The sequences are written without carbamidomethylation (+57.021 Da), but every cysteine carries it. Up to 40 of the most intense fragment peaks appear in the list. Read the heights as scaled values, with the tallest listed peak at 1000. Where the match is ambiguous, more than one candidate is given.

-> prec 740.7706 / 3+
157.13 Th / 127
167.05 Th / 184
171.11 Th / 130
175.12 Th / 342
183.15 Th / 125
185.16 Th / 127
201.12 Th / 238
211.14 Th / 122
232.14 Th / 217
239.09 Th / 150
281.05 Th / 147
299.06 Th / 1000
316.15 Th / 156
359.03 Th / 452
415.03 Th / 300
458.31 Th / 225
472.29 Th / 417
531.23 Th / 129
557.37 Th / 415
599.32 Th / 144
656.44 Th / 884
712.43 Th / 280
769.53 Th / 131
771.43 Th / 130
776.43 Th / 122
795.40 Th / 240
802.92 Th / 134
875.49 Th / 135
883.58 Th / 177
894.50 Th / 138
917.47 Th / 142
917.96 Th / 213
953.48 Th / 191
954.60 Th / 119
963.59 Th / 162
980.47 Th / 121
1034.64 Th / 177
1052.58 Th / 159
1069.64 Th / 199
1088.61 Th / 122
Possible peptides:
1. KMVLPPEVTGVDANIVVLLGR	90%
Modifications: none
Theoretical neutral mass: 2219.2712 Da
Precursor mass error: +8.5 ppm
Intensity explained: 38%
Precursor neutral mass: 2219.290 Da
Residues the ladder does not order: K1-L4, P5-V8, T9-G10
Fragment annotation:
m/z 175.12: y1
m/z 232.14: y2
m/z 458.31: y4
m/z 472.29: b4
m/z 557.37: y5
m/z 656.44: y6
m/z 769.53: y7
m/z 883.58: y8
m/z 894.50: b8
m/z 954.60: y9
m/z 1052.58: b10
m/z 1069.64: y10

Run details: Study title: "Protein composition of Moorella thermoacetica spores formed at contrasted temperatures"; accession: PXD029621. Sample source (organism): Moorella thermoacetica ATCC 39073. Spores lysed by bead beating, proteins given a short SDS-PAGE migration and in-gel trypsin digestion; nanoLC C18 75-min gradient on a Q Exactive Plus, data-dependent HCD, label-free spectral counting. Sample conditions: strain: ATCC 39073; material: spores; treatment: sporulation at 55 °C; medium: meat liver agar; extract: total spore protein extract. The protease here was trypsin. The instrument was Exactive Plus, and the fragmentation method was HCD.